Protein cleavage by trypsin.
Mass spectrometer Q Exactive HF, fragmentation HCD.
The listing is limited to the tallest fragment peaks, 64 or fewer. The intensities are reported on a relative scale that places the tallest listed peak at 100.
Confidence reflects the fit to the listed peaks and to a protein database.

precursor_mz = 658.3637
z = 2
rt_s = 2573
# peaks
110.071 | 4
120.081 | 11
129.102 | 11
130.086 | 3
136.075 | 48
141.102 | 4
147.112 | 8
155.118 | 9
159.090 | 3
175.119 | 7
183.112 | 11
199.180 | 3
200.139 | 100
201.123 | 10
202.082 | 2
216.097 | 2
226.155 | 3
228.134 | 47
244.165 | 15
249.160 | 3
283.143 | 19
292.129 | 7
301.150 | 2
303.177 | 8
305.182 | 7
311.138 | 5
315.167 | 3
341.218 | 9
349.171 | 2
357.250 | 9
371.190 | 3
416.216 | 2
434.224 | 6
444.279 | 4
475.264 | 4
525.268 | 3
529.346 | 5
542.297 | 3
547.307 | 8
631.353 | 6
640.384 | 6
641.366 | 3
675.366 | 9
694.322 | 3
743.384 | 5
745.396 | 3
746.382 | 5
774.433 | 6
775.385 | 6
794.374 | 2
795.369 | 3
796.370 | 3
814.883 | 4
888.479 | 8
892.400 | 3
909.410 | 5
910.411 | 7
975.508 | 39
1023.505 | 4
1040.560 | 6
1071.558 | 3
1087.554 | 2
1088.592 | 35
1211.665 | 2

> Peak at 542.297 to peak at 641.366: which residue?
The observed gap, 99.069, agrees with the residue mass of valine (V), 99.068.

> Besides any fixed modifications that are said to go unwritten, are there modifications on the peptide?
No reportable modification.

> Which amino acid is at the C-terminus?
Lysine, written K.

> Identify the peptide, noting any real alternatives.
NIISNVQLESAK
Confidence: very high, 99%

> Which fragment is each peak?
129.102: y1-H2O
130.086: y1-NH3
147.112: y1
200.139: a2
201.123: y2-NH3
202.082: int. SN
228.134: b2
301.150: int. SNV
305.182: y3
315.167: int. ISN
341.218: b3
371.190: int. QLE
416.216: y4-H2O
434.224: y4
525.268: b5-NH3
542.297: b5
547.307: y5
641.366: b6
675.366: y6
774.433: y7
888.479: y8
975.508: y9
1071.558: y10-NH3
1088.592: y10